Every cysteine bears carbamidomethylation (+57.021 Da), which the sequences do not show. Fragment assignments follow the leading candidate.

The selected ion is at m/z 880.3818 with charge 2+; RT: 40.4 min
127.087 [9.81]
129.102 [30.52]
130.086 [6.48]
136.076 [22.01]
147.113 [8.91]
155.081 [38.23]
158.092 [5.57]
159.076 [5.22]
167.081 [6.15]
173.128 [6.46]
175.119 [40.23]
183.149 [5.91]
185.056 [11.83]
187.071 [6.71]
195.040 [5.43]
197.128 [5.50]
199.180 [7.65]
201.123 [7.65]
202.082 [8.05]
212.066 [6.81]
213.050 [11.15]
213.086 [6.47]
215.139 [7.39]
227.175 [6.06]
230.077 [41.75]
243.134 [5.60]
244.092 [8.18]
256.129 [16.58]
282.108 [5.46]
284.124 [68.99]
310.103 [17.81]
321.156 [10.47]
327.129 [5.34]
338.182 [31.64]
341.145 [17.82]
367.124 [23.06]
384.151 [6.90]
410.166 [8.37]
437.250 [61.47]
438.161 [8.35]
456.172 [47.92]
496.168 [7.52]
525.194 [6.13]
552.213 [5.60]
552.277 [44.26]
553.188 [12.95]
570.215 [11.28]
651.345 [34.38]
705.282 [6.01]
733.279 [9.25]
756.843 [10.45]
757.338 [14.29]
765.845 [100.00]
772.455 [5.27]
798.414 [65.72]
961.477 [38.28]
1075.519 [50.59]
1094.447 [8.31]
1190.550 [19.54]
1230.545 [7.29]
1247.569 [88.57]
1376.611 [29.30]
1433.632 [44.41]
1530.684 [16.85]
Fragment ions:
127.087,internal PG-CO
136.076,imm(Y)
155.081,internal PG
158.092,y(1)-NH3
159.076,internal GE-CO
175.119,y(1)
187.071,internal GE
202.082,a(2)
212.066,b(2)-H2O
213.050,b(2)-NH3
230.077,b(2)
244.092,internal GEG
284.124,internal PGE
310.103,b(3)-NH3
321.156,y(2)-NH3
327.129,b(3)
338.182,y(2)
341.145,internal PGEG
367.124,b(4)-NH3
384.151,b(4)
437.250,y(3)
456.172,internal PGEGD
496.168,b(5)-NH3
552.277,y(4)
553.188,b(6)-NH3
570.215,b(6)
651.345,y(5)
756.843,y(13)-H2O 2+
757.338,y(13)-NH3 2+
765.845,y(13) 2+
798.414,y(6)
961.477,y(7)
1075.519,y(8)
1190.550,y(9)
1230.545,y(10)-NH3
1247.569,y(10)
1376.611,y(11)
1433.632,y(12)
1530.684,y(13)
First choice: DNPGEGDNYFVDVYR [99%]
Modified residues: none; Theoretical neutral mass: 1758.7485 Da; Error: +0.3 ppm; Share of listed intensity explained: 84%; Bond coverage: 13 of 14; Protein match: Hydrolase, NUDIX family (idi, C7GD95); Protein positions: 125-139; Stretches of unproven order: D1-N2

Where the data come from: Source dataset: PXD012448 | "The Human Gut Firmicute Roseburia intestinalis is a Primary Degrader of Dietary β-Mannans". Taxon: Roseburia intestinalis L1-82. The study asks how the gut Firmicute Roseburia intestinalis degrades dietary β-mannans. Cultures grown on YCFA with glucose or acetylated galactoglucomannan (AcGGM) as sole carbon source were compared by label-free proteomics of gel-fractionated proteins. Sample details: strain: L1-82; genome: PRJNA30005; medium: YCFA with 0.5% glucose; time: mid-exponential phase. Digestion was done with trypsin. Mass spectrometer: Q Exactive. Fragmentation method: HCD.